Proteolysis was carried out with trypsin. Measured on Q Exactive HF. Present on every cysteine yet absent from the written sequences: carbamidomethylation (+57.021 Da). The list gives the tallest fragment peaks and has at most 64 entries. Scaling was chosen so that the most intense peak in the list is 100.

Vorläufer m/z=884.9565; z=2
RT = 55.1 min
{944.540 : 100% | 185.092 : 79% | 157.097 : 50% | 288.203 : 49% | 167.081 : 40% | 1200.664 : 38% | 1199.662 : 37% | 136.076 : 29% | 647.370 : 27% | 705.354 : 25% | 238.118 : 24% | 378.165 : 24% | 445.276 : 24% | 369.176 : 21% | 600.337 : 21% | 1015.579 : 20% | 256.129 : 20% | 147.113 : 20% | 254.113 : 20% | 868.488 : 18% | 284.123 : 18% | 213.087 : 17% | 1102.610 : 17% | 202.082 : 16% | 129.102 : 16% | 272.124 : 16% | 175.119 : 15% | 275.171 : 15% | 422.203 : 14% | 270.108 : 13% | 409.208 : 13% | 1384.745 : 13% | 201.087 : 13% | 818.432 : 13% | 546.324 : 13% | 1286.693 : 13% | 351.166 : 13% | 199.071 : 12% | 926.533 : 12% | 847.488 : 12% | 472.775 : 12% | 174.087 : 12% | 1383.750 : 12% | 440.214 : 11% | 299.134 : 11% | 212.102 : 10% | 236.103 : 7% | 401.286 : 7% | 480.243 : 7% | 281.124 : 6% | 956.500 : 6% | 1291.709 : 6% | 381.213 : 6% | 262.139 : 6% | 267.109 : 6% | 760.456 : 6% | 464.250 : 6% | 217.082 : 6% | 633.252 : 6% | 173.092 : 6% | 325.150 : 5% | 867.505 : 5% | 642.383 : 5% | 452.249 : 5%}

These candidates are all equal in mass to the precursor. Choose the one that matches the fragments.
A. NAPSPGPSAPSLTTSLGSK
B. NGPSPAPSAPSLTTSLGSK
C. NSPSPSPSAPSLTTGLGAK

Selected: C, NSPSPSPSAPSLTTGLGAK.

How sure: firm
Fragment assignments: y1-H2O at 129.102, y1 at 147.113, a2 at 174.087, b2 at 202.082, int. PSA-H2O at 238.118, int. SPS-H2O at 254.113, int. PSA at 256.129, int. SPS at 272.124, y3 at 275.171, b3-H2O at 281.124, b3 at 299.134, int. SPSP at 369.176, int. PSPSA at 440.214, y5 at 445.276, y10^2 at 472.775, y6 at 546.324, y13^2 at 600.337, y7 at 647.370, y8 at 760.456, y9 at 847.488, y10-H2O at 926.533, y10 at 944.540, y11 at 1015.579, y12 at 1102.610, y13 at 1199.662, y13 iso1 at 1200.664, y14 at 1286.693, y15 at 1383.750, y15 iso1 at 1384.745